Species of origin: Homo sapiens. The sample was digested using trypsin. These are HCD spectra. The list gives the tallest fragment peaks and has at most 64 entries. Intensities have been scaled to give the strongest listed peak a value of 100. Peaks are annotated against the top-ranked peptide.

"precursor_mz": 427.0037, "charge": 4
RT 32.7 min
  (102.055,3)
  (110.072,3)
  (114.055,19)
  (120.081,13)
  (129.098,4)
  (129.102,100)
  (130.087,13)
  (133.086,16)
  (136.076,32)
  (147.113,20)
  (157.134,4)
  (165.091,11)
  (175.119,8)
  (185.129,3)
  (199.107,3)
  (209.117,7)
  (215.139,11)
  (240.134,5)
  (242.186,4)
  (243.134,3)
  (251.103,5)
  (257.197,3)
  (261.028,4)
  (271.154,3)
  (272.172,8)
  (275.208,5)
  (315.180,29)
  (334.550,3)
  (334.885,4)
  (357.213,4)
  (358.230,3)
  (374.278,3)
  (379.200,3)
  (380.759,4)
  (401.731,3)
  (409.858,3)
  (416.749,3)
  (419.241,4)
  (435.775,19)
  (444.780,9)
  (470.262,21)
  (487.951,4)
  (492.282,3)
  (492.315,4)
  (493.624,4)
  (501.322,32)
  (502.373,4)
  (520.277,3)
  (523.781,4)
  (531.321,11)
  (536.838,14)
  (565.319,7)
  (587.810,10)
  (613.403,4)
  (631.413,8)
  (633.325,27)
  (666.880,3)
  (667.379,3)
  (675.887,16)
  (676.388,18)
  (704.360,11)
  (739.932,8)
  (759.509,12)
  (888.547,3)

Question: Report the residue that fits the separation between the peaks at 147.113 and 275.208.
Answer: The match is lysine (K): gap 128.095, residue mass 128.095.

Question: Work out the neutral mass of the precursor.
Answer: 1703.986 Da, i.e. (m/z − 1.00728) × 4.

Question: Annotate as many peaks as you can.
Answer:
ion	m/z
imm E	102.055
b1	114.055
y1-H2O	129.102
y1-NH3	130.087
imm Y	136.076
y1	147.113
int. AL-CO	157.134
int. AL	185.129
int. LE-CO	215.139
int. LK	242.186
int. LE	243.134
y2-H2O	257.197
y2	275.208
y8+++	334.550
int. LKD	357.213
y9+++	358.230
y3	374.278
y7-H2O++	435.775
y7++	444.780
b4	470.262
y8-H2O++	492.315
y12+++	493.624
y8++	501.322
y4	502.373
int. LKDY	520.277
y13+++	531.321
y9++	536.838
y5-H2O	613.403
y5	631.413
b5	633.325
y11-H2O++	666.880
y11-NH3++	667.379
y11++	675.887
y11++ isotope	676.388
b6	704.360
y12++	739.932
y6	759.509
y7	888.547

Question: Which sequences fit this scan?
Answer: (ac)-ALKDYALEKEKVKK
Conf.: confident
Not ruled out: nothing close

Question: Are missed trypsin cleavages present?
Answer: The number of missed sites is 4: after K3, K9, K11 and K13.

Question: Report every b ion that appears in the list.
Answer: b1, b4, b5 and b6.

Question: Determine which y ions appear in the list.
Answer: y1, y2, y3, y4, y5, y6, y7, y8, y9, y11, y12 and y13.